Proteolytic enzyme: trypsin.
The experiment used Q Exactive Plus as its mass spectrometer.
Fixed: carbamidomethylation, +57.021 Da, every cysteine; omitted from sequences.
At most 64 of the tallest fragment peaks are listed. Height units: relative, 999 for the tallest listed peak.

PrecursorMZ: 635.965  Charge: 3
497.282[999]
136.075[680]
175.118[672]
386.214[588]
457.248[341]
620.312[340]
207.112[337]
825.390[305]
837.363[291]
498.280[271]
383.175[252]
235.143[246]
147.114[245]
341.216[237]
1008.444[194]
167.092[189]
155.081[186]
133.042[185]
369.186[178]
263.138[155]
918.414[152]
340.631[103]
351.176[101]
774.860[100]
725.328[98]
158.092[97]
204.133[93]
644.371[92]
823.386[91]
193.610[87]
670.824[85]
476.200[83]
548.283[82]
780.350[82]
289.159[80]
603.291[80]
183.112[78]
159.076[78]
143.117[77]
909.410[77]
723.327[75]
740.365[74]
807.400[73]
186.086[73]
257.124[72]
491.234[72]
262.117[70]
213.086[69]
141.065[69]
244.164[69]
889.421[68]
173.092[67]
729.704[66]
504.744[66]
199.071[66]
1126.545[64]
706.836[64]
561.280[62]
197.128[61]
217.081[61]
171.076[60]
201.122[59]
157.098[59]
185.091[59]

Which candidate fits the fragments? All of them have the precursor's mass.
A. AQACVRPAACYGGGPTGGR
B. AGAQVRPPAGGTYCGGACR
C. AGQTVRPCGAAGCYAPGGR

Choice C, AGQTVRPCGAAGCYAPGGR.

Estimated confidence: confident, 99%
What each peak is:
133.042  imm C(cam)
136.075  imm Y
155.081  int PG
158.092  y1-17
175.118  y1
183.112  int TV-18
186.086  int GQ
193.610  y4(2+)
201.122  int TV
257.124  b3
289.159  y3
369.186  y4-17
386.214  y4
457.248  b5
491.234  b10-17(2+)
603.291  y6-17
620.312  y6
725.328  b14(2+)
774.860  y15(2+)
780.350  y7
825.390  y16(2+)
837.363  y8
889.421  y17(2+)
909.410  y18-17(2+)
1126.545  b12